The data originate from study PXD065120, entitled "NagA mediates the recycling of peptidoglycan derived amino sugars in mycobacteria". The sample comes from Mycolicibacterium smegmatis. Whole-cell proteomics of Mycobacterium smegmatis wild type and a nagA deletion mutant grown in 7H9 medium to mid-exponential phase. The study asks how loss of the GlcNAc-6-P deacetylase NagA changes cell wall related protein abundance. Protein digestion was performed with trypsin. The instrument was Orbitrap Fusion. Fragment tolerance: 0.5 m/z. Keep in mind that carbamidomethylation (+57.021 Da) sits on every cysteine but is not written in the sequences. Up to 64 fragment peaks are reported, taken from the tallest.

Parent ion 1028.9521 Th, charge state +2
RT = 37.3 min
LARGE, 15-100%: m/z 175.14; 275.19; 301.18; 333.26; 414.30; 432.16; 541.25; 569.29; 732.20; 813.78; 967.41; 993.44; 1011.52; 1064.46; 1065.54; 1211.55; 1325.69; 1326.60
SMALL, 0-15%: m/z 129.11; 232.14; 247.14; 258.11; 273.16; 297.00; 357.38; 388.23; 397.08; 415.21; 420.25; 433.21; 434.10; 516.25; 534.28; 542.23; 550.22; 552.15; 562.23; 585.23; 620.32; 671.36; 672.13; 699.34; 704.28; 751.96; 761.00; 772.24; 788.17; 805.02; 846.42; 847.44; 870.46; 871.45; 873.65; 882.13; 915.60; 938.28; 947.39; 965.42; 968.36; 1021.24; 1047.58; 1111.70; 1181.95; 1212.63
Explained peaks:
- 175.14: y1
- 232.14: y2
- 333.26: y3
- 414.30: b3-H2O
- 432.16: b3
- 433.21: b3 13C
- 541.25: a4
- 552.15: b4-NH3
- 569.29: b4
- 620.32: y6
- 704.28: a5
- 732.20: b5
- 846.42: b6
- 847.44: b6 13C
- 870.46: y8
- 882.13: y15 2+
- 947.39: y16 2+
- 965.42: a7
- 967.41: y9
- 968.36: y9 13C
- 993.44: b7
- 1064.46: y10
- 1065.54: y10 13C
- 1211.55: y11
- 1212.63: y11 13C
- 1325.69: y12
Possible sequences:
1. YMHHYNFPPYSTGETGR: 0.99
Elemental formula: C93H125N25O27S
Monoisotopic mass: 2055.8897 Da
Error: -0.0 ppm
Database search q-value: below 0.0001
Taxon: Mycolicibacterium smegmatis
Neutral mass: 2055.890 Da